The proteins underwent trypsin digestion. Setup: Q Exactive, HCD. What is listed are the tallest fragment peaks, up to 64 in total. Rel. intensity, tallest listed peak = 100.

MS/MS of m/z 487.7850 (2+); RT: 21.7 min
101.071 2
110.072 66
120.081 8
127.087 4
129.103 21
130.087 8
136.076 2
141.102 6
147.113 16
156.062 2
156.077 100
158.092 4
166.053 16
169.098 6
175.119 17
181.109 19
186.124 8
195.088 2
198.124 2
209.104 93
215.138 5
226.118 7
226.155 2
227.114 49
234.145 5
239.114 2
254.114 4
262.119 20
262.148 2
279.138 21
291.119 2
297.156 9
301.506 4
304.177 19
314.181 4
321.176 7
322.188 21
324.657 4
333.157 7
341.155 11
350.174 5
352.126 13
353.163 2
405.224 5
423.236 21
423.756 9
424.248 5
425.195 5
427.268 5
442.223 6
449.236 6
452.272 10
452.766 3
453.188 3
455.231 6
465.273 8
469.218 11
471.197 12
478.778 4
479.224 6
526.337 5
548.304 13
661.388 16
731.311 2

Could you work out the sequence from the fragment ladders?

Precursor m/z = 487.7850, charge = 2+, neutral mass = 973.555 Da.

Starting from water plus a proton (19.018), the y series reads from the C-terminus:
y1 147.113: +128.095 = K
y2 234.145: +87.032 = S
y3 321.176: +87.031 = S
y4 449.236: +128.060 = Q
y5 548.304: +99.068 = V
y6 661.388: +113.084 = L/I
Last y -> MH+ (whole peptide): 313.17 = a gap, not read here

In the b series, reading runs from the N-terminus and begins at a proton (1.007):
b(n) 314.181: +313.174 = a gap, not read here
b(n) 427.268: +113.087 = L/I
b(n) 526.337: +99.069 = V

Reading, N- to C-terminus: {313.174}LVQSSK (unresolved stretches are given as masses). Read L as L or I.

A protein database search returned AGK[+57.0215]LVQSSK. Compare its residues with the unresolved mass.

313.174: AGK[+57.0215], 313.175 by calculation
The whole peptide comes to 973.556 Da, against 973.555 measured.

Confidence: highly likely
Other possibilities: [+57.0215]-AGKLVQSSK [less likely]
Fragment annotation (first sequence):
- 101.071: a2
- 129.103: y1-H2O
- 130.087: y1-NH3
- 147.113: y1
- 234.145: y2
- 297.156: b3-NH3
- 314.181: b3
- 321.176: y3
- 423.756: y7 2+
- 427.268: b4
- 449.236: y4
- 452.272: y8 2+
- 478.778: precursor-H2O 2+
- 526.337: b5
- 548.304: y5
- 661.388: y6